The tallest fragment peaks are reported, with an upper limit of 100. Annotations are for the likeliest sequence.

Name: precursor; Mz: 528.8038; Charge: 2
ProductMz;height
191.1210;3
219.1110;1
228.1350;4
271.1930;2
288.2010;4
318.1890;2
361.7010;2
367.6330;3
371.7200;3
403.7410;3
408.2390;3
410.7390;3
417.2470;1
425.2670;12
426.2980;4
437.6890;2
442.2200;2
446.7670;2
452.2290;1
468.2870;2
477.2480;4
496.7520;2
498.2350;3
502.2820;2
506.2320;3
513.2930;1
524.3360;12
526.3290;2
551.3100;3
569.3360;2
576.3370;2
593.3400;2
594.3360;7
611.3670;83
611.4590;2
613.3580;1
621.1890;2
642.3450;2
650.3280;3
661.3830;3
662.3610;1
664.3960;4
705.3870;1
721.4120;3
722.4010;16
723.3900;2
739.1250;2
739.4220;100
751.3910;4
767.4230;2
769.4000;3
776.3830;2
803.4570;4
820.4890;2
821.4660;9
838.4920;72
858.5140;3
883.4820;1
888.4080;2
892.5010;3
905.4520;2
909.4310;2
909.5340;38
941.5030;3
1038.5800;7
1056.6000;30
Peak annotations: 739.4220 = y6 | 611.3670 = y5 | 838.4920 = y7 | 909.5340 = y8 | 1056.6000 = prec | 722.4010 = y6-NH3 | 524.3360 = y4 | 425.2670 = y3 | 821.4660 = y7-NH3 | 594.3360 = y5-NH3 | 288.2010 = y2 | 751.3910 = b7-H2O | 228.1350 = int. VQ | 408.2390 = y3-NH3 | 191.1210 = a2 | 721.4120 = y6-H2O | 892.5010 = y8-NH3 | 769.4000 = b7 | 410.7390 = y7-H2O²⁺ | 361.7010 = y6-NH3²⁺ | 820.4890 = y7-H2O | 593.3400 = y5-H2O | 452.2290 = int. QSVH | 219.1110 = b2
Shortlist: {"FAVQSVHLR": "confident"}
Modifications: none
Calculated monoisotopic mass: 1055.5876 Da
Matched intensity: 80%
Bond coverage: 7 of 8
Measured neutral mass: 1055.593 Da
Order taken from the database: L8-R9

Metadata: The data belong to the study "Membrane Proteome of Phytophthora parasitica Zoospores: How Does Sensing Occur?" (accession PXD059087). The sample was sourced from Phytophthora nicotianae. Sample conditions: material: zoospore flagella membrane fraction; time: zoospore stage; medium: V8 liquid medium, then 2% water agar for 7 days, zoospores released in water; extract: membrane-enriched (Mem-PER), SDS-PAGE gel band in-gel tryptic digest. Enzyme used for proteolysis: trypsin. Measurements were performed with timsTOF Pro as the instrument.